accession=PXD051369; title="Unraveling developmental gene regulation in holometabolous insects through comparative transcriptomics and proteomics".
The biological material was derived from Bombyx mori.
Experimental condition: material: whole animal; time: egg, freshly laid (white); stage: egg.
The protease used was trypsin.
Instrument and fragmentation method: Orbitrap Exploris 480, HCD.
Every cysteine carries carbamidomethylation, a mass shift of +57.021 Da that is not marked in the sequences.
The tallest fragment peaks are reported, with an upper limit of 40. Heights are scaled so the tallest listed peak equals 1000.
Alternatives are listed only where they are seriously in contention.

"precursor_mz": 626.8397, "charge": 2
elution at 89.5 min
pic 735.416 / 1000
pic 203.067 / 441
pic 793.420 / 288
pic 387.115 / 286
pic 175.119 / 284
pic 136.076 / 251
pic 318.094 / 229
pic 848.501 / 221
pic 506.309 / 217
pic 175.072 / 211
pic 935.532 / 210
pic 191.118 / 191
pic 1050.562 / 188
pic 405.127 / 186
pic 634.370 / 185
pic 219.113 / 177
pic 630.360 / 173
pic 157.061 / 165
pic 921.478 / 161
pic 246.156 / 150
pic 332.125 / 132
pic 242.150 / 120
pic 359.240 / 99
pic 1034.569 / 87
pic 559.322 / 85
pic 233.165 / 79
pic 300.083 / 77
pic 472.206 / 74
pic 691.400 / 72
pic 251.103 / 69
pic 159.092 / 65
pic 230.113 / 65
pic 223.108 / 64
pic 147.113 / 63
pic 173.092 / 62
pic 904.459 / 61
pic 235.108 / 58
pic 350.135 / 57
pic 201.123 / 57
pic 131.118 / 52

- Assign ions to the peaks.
  175.119: y1 +R, 559.322: y5, 630.360: y6 +A, 793.420: y7 +Y, 921.478: y8 +Q, 1034.569: y9 +L, 219.113: b2 +AF, 904.459: y8-NH3, 191.118: a2, 136.076: immonium Y

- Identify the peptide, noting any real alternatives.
  AFLQYAALAER
Conf.: 99%

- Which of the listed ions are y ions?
  y1, y5, y6, y7, y8 and y9.

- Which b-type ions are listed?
  b2.

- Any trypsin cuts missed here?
  Missed sites: 0.